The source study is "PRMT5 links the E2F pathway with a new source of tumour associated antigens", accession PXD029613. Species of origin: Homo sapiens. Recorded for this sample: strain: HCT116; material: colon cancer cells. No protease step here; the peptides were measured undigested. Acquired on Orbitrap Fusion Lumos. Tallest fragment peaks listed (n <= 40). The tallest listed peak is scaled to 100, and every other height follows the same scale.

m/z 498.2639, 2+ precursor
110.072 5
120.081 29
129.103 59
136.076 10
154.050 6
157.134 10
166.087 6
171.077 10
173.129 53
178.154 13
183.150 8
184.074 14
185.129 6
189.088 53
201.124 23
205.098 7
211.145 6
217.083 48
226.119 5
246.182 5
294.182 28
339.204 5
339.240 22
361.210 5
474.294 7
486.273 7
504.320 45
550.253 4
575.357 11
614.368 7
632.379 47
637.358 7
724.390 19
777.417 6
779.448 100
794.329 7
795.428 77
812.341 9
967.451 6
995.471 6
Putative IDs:
1. SEFGAPIKF | near certain, 99%
Mods: none
Precursor error: +0.9 ppm
Share of listed intensity explained: 52%
Cleavages seen: 6 of 8
Species: Homo sapiens
Neutral mass: 994.513 Da
Residues the ladder does not order: S1-E2, P6-I7
Marked peaks:
110.072 5 ?
120.081 29 Imm-F
129.103 59 ?
136.076 10 ?
154.050 6 ?
157.134 10 ?
166.087 6 y1
171.077 10 ?
173.129 53 ?
178.154 13 ?
183.150 8 int. PI-CO
184.074 14 ?
185.129 6 ?
189.088 53 a2
201.124 23 ?
205.098 7 int. FG
211.145 6 int. PI
217.083 48 b2
226.119 5 int. GAP
246.182 5 ?
294.182 28 y2
339.204 5 int. GAPI
339.240 22 int. PIK
361.210 5 ?
474.294 7 ?
486.273 7 ?
504.320 45 y4
550.253 4 ?
575.357 11 y5
614.368 7 ?
632.379 47 y6
637.358 7 ?
724.390 19 ?
777.417 6 ?
779.448 100 y7
794.329 7 ?
795.428 77 ?
812.341 9 ?
967.451 6 ?
995.471 6 ?